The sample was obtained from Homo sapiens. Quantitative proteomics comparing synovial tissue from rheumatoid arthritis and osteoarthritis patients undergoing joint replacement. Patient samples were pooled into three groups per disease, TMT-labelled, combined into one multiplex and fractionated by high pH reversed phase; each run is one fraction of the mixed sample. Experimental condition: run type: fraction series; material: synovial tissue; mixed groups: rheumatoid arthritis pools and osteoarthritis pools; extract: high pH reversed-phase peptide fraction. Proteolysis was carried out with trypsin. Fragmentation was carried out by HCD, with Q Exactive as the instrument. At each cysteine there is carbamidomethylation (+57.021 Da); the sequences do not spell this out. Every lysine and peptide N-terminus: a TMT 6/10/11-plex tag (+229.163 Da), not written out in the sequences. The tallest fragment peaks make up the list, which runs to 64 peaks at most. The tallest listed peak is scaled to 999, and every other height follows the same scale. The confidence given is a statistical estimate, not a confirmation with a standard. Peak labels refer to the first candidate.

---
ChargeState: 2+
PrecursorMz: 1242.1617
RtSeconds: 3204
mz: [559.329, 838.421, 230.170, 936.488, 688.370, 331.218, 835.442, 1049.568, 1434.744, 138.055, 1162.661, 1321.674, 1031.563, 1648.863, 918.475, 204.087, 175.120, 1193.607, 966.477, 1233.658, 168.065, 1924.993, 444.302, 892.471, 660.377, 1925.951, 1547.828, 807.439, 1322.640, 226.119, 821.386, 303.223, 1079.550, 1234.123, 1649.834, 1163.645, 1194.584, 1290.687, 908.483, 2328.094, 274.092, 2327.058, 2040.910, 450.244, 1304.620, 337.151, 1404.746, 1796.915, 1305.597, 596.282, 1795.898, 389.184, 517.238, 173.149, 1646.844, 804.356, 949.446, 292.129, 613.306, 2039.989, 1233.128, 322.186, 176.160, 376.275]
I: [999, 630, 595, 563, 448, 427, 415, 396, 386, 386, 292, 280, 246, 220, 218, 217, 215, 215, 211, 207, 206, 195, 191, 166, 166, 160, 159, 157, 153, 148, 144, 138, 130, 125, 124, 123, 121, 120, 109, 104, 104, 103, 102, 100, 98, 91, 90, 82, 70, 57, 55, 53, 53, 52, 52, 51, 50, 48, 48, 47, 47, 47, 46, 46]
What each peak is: {"y1": 175.12, "y2": 322.19, "y3": 450.24, "y4": 613.31, "y6": 838.42, "y7": 966.48, "y8": 1079.55, "y9": 1193.61, "y10": 1321.67, "y11": 1434.74, "y12": 1547.83, "y13": 1648.86, "y15": 1924.99, "y16": 2039.99, "b1": 331.22, "b2": 444.30, "b3": 559.33, "b4": 688.37, "b5": 835.44, "b6": 936.49, "b7": 1049.57, "b8": 1162.66, "b10": 1404.75, "y4-NH3": 596.28, "y6-NH3": 821.39, "y7-NH3": 949.45, "y10-NH3": 1304.62, "b6-H2O": 918.48, "b7-H2O": 1031.56, "a1": 303.22, "a4": 660.38, "a5": 807.44, "prec-NH3^2+": 1233.66, "internal QP": 226.12, "internal QY": 292.13, "internal PQY": 389.18, "internal QPQY": 517.24, "intact tag": 230.17}
Peptide call: TLDEFTIIQNLQPQYQFR [high]
PTMs: only the fixed ones
Elemental formula: C111[13C]4H176N27[15N]O33
Calculated mass: 2482.3059 Da
Precursor mass error: +1.2 ppm
Backbone bonds with an ion: 16 of 17
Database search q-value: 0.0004
Source protein: Complement C1r subcomponent (C1R, P00736)
Observed mass: 2482.309 Da
Order not fixed by the main ion series: P13-Q14